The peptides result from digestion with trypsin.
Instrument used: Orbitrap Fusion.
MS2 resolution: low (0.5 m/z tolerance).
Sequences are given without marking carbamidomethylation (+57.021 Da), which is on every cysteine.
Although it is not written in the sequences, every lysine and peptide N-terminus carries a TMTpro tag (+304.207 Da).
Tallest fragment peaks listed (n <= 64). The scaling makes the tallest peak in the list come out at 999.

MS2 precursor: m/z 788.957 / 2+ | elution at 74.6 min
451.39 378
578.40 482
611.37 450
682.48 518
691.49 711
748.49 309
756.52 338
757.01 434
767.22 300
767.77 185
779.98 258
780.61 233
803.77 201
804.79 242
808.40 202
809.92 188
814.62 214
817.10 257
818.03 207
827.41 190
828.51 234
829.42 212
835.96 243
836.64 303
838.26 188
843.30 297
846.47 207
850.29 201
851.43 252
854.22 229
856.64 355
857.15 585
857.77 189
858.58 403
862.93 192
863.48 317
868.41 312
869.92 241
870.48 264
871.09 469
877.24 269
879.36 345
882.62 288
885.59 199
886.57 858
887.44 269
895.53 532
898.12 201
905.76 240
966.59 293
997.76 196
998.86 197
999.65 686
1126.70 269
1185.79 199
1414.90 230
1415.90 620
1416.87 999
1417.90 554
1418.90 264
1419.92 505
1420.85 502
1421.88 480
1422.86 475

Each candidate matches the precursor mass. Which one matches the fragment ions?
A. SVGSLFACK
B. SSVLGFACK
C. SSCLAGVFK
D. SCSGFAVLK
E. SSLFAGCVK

Pick B, SSVLGFACK. Matched fragment ions of the b and y series: 9 for A, 13 for B, 3 for C, 4 for D and 5 for E.

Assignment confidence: firm, 99%
Peak assignments:
y1 451.39
b3 578.40
y2 611.37
y3 682.48
b4 691.49
b5 748.49
precursor-H2O++ 779.98
y5 886.57
y5 isotope 887.44
b6 895.53
b7 966.59
y6 999.65
b8 1126.70
y8 1185.79